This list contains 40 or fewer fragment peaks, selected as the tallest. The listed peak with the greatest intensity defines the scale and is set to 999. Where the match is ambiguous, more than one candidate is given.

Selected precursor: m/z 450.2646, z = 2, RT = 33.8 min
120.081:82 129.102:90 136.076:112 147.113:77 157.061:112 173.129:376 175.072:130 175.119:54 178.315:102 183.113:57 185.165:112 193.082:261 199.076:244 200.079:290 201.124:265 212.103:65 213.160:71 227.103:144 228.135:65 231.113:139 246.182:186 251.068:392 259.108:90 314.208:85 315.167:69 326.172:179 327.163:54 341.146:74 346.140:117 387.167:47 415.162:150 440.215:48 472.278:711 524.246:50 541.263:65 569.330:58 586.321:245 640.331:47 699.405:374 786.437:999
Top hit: ISLNPEVK (prob. 99%)
Modifications: none
Calculated monoisotopic mass: 898.5124 Da
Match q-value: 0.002
From protein: Low-density lipoprotein receptor-related protein 2 (LRP2, P98164)
Location: 1759-1766
Peaks accounted for: y1 147.11, y2 246.18, y4 472.28, y5 586.32, y6 699.41, y7 786.44, b2 201.12, b3 314.21, y1-H2O 129.10, b2-H2O 183.11, a2 173.13, internal NP 212.10, internal PE 227.10, internal LN 228.14, internal SLN 315.17, internal PEV 326.17, internal NPE 341.15, internal NPEV 440.22

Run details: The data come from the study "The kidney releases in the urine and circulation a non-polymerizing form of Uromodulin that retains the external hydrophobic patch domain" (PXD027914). Sample origin: Homo sapiens. Proteins were digested with trypsin. Fragmented using HCD.